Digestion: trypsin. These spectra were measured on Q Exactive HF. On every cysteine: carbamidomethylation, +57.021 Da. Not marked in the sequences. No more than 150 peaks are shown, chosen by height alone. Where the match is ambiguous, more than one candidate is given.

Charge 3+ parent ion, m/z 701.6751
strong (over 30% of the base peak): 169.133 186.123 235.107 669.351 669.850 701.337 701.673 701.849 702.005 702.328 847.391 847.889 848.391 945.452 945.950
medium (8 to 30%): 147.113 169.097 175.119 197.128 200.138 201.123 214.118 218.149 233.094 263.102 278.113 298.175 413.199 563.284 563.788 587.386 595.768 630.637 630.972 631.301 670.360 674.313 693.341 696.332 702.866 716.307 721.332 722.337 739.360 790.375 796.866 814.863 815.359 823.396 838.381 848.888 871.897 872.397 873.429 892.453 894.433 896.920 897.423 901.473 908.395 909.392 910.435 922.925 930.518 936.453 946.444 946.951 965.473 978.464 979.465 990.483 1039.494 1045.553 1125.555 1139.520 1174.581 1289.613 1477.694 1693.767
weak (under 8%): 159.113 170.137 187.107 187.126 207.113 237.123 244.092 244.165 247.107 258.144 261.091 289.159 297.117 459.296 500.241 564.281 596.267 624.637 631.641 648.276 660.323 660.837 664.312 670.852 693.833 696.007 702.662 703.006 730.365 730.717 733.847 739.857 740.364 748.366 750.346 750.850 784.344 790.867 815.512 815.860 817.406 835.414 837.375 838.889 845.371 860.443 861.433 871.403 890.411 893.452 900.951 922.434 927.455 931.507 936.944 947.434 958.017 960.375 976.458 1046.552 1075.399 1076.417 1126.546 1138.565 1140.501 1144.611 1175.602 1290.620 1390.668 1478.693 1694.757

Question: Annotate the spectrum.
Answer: y1 147.113, a2 186.123, a2 isotope 187.126, y2-H2O 200.138, y2-NH3 201.123, b2 214.118, y2 218.149, internal PVT 298.175, internal PVTD 413.199, y4 459.296, y5 587.386, y17+++ 630.637, y17+++ isotope 630.972, y17+++ 2nd isotope 631.301, precursor-NH3+++ 696.007, b7-NH3 696.332, precursor+++ 701.673, precursor+++ isotope 702.005, y13++ 739.360, y13++ isotope 739.857, y13++ 2nd isotope 740.364, y14++ 796.866, y7 815.512, y15-H2O++ 838.381, y15-H2O++ isotope 838.889, y15++ 847.391, y15++ isotope 847.889, y15++ 2nd isotope 848.391, y15++ 3rd isotope 848.888, y16++ 896.920, y16++ isotope 897.423, y8 930.518, y17-H2O++ 936.453, y17++ 945.452, y17++ isotope 945.950, y17++ 2nd isotope 946.444, y17++ 3rd isotope 946.951, y9 1045.553, y9 isotope 1046.552, y10 1174.581, y11 1289.613, y11 isotope 1290.620, y12 1390.668, y13 1477.694, y13 isotope 1478.693, y15 1693.767, y15 isotope 1694.757

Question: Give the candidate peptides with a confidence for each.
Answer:
- NVPVTDSTDEDDIDKQLAK (0.99)